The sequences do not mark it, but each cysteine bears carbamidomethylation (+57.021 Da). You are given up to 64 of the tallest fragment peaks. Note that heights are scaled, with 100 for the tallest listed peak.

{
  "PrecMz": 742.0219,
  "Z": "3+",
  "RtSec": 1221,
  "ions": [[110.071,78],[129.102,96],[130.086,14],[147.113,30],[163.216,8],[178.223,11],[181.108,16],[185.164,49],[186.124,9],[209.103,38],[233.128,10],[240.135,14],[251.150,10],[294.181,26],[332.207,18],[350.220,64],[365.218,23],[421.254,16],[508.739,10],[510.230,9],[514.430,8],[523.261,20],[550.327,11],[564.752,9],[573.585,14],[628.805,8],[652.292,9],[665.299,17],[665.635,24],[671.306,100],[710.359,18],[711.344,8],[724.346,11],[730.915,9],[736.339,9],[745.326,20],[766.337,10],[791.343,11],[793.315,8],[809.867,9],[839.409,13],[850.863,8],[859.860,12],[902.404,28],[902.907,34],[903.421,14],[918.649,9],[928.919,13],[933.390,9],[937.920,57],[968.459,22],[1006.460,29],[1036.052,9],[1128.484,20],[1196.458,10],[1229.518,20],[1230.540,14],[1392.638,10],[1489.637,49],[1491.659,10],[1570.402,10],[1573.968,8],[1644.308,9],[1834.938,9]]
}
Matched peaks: 110.071 (immonium H) | 129.102 (y1-H2O) | 130.086 (y1-NH3) | 147.113 (y1) | 181.108 (HA-CO internal) | 185.164 (a2) | 186.124 (GK internal) | 209.103 (HA internal) | 251.150 (IH internal) | 294.181 (y2) | 332.207 (b3-H2O) | 350.220 (b3) | 365.218 (y3) | 421.254 (b4) | 550.327 (y5) | 564.752 (y9^2) | 628.805 (b11^2) | 671.306 (y17^3) | 710.359 (y6) | 736.339 (precursor-NH3^3) | 745.326 (y12^2) | 839.409 (y7) | 902.404 (y15^2) | 902.907 (y15^2 isotope) | 928.919 (y16-H2O^2) | 937.920 (y16^2) | 968.459 (y8) | 1006.460 (y17^2) | 1128.484 (y9) | 1229.518 (y10) | 1489.637 (y12)
Top candidate: VIHAGEKPYTCEECGKAFK [secure]
Mods: only the fixed ones
Matched intensity: 72%
Observed mass: 2223.044 Da
Residues whose order the peaks leave open: V1-I2, G5-K7, P8-Y9, G15-K16

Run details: Conditions of this sample: run type: standard. How were the ions fragmented? By HCD. Material: synthetic peptides.